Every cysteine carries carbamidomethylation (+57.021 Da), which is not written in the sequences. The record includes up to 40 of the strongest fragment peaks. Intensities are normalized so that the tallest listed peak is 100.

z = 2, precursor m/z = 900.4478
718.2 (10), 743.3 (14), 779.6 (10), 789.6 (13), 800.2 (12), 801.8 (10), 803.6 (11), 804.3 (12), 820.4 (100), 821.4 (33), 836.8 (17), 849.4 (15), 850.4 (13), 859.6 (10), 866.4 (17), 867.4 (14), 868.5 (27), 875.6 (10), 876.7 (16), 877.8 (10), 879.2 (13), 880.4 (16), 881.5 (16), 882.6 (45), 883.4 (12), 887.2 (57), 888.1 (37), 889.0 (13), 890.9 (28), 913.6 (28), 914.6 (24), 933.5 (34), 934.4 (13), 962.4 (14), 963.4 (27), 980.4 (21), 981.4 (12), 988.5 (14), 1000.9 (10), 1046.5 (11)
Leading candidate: ELYNSM[Oxidation]ILPENYLGK
Estimated confidence: strong
Runners-up: none in contention
Theoretical neutral mass: 1798.8811 Da
Intensity explained: 31%
Protein match: Uncharacterized protein (KP509_21G054500, A0A8T2SC49)
Residues: 78-92
Measured neutral mass: 1798.881 Da
Assigned peaks:
820.4	y7
933.5	y8
1046.5	y9
980.4	b8
849.4	b7-H2O
962.4	b8-H2O
821.4	y7 iso1
934.4	y8 iso1
981.4	b8 iso1

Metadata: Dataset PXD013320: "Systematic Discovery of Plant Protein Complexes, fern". The biological source of the sample is Ceratopteris richardii. Native protein complexes of fern (Ceratopteris richardii) frond extract were separated by size exclusion chromatography to profile co-fractionating proteins. Runs are consecutive fractions of a single separation, with no treatment comparison. Conditions of this sample: run type: fraction series; material: frond extract; extract: native extract, size exclusion chromatography. The digesting enzyme was trypsin. Instrument for these spectra: Orbitrap Fusion. Low-resolution MS/MS; allow 0.5 m/z on fragment masses.